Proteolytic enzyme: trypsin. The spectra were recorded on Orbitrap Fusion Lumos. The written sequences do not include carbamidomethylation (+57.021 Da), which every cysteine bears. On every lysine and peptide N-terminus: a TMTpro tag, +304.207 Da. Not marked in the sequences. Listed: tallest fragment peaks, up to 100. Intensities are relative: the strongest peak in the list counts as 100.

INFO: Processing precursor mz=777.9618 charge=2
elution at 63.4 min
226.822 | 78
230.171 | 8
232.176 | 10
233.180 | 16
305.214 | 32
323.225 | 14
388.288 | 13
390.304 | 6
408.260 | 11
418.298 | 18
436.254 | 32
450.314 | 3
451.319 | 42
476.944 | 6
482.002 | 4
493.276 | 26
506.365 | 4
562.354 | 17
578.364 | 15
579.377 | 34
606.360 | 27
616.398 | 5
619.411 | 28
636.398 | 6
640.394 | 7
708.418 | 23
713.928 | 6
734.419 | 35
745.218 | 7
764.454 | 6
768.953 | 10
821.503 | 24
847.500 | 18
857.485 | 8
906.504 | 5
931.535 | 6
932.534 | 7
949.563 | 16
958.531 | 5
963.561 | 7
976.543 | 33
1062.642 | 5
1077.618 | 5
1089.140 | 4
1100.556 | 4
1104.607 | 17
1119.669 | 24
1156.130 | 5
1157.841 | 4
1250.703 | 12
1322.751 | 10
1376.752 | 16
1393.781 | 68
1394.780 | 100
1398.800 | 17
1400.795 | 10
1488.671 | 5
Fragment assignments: 451.32 y1 +K | 579.38 y2 +Q | 708.42 y3 +E | 821.50 y4 +L | 949.56 y5 +Q | 1062.64 y6 +I | 1119.67 y7 +G | 436.25 b1 +M | 493.28 b2 +G | 606.36 b3 +I | 734.42 b4 +Q | 847.50 b5 +L | 976.54 b6 +E | 1104.61 b7 +Q | 562.35 y2-NH3 | 932.53 y5-NH3 | 958.53 b6-H2O | 408.26 a1 | 578.36 a3 | 768.95 precursor-H2O++ | 305.21 cleaved tag
Top hit: MGIQLEQK
Confidence: secure
Modified residues: only the fixed ones; Monoisotopic mass: 1553.9096 Da; Precursor mass error: -0.4 ppm; Share of listed intensity explained: 46%; Cleavages seen: 7 of 7; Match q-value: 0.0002; Precursor neutral mass: 1553.909 Da